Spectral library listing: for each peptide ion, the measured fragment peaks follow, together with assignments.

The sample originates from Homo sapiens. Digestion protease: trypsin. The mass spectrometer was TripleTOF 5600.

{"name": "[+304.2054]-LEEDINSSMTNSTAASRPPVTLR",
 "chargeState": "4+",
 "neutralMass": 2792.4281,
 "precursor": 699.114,
 "ms2": [[791.402, 999, "b4"], [418.296, 312, "b1"], [1470.805, 299, "y14"], [547.337, 206, "b2"], [682.427, 181, "y6"], [175.120, 167, "y1"], [904.489, 144, "b5"], [201.186, 125], [1688.881, 110, "y16"], [1601.837, 99, "y15"], [676.388, 97, "b3"], [451.310, 83], [133.086, 79], [145.104, 77], [305.212, 76, "tag ion"], [202.085, 74, "internal NS"], [1255.716, 68, "y12"], [143.099, 68], [685.388, 67, "y13²⁺"], [1168.709, 65], [104.054, 64, "imm M"], [219.191, 63], [1872.929, 58, "y18-NH3"], [390.289, 56], [908.534, 54, "y8-NH3"], [1889.974, 54, "y18"], [245.079, 52, "internal ED"], [1370.745, 50], [147.109, 48], [1018.542, 47, "b6"], [1775.931, 46, "y17"], [773.399, 45, "b4-H2O"], [203.186, 43], [201.125, 43, "internal VT"], [534.316, 41, "y10²⁺"], [243.122, 41], [790.405, 39], [648.386, 39, "a3"], [304.224, 38], [356.110, 37]]}
Confidence in the match: 0.99

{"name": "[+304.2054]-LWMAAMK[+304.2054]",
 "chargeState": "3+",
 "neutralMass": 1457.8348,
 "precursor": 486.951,
 "ms2": [[418.293, 999, "b1"], [451.317, 966, "y1"], [604.373, 635, "b2"], [201.184, 502], [735.417, 485, "b3"], [582.352, 426, "y2"], [653.395, 295, "y3"], [104.055, 277, "imm M"], [219.193, 269], [159.093, 256, "imm W"], [143.100, 173], [145.109, 173], [305.213, 158, "tag ion"], [576.377, 155, "a2"], [724.428, 155, "y4"], [130.068, 145], [175.089, 132], [205.192, 130], [203.184, 129], [390.302, 126, "a1"], [523.282, 125], [221.197, 111], [141.098, 107], [560.387, 107], [147.109, 97], [877.495, 97, "b5"], [606.355, 92], [127.089, 88], [806.435, 86], [215.125, 81], [750.407, 80], [203.087, 77], [374.235, 77], [392.248, 77], [475.314, 71], [223.201, 71], [806.487, 70], [304.230, 70], [149.118, 66], [505.278, 66]]}
Confidence in the match: 0.99

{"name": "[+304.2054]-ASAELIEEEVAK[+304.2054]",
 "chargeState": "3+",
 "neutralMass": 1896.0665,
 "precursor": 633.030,
 "ms2": [[451.316, 999, "y1"], [604.352, 734], [201.182, 695], [776.442, 548, "b5"], [219.191, 496], [663.357, 447, "b4"], [522.351, 408, "y2"], [717.433, 305], [305.211, 288, "tag ion"], [131.070, 255], [143.102, 238], [404.278, 235], [362.234, 220], [475.314, 197], [145.108, 186], [418.289, 178], [147.114, 170], [141.102, 169], [259.095, 169], [959.436, 153], [434.247, 153], [203.184, 152], [830.532, 152], [175.118, 136], [415.771, 136], [223.196, 136], [221.194, 135], [241.083, 135], [420.233, 135], [621.414, 135, "y3"], [889.531, 119, "b6"], [132.077, 119], [151.034, 119], [189.007, 119], [519.341, 119], [901.532, 119], [750.473, 102], [139.087, 102], [205.195, 102], [516.309, 102, "b3-H2O"]]}
Confidence in the match: 0.99